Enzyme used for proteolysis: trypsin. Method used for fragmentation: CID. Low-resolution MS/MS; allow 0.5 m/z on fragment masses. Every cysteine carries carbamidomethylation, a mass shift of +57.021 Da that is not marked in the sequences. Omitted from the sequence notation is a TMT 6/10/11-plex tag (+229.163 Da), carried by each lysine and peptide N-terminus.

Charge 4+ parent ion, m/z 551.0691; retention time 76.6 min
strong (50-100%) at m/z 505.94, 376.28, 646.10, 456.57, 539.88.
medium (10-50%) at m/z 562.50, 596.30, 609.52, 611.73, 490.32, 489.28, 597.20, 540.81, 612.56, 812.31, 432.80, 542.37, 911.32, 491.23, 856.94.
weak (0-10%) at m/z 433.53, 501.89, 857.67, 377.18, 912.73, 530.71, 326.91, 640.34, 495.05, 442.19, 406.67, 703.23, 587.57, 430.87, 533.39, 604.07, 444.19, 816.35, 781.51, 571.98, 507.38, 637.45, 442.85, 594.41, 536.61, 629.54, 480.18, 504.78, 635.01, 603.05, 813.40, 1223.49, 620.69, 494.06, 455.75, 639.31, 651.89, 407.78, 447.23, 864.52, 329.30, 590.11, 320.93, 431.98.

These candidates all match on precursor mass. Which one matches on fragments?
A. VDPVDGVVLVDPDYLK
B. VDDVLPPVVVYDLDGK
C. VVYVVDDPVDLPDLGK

Answer: A, VDPVDGVVLVDPDYLK. Count the b and y ions that match: 15 for A, 4 for B and 4 for C.

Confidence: almost certain, 99%
Matched peaks:
376.28	y1
489.28	y2
864.52	y5
432.80	y5²⁺
490.32	y6²⁺
539.88	y7²⁺
596.30	y8²⁺
646.10	y9²⁺
781.51	y12²⁺
329.30	b1
444.19	b2
640.34	b4
812.31	b6
911.32	b7
505.94	b8²⁺
562.50	b9²⁺
611.73	b10²⁺
856.94	b14²⁺
377.18	y1 isotope
813.40	b6 isotope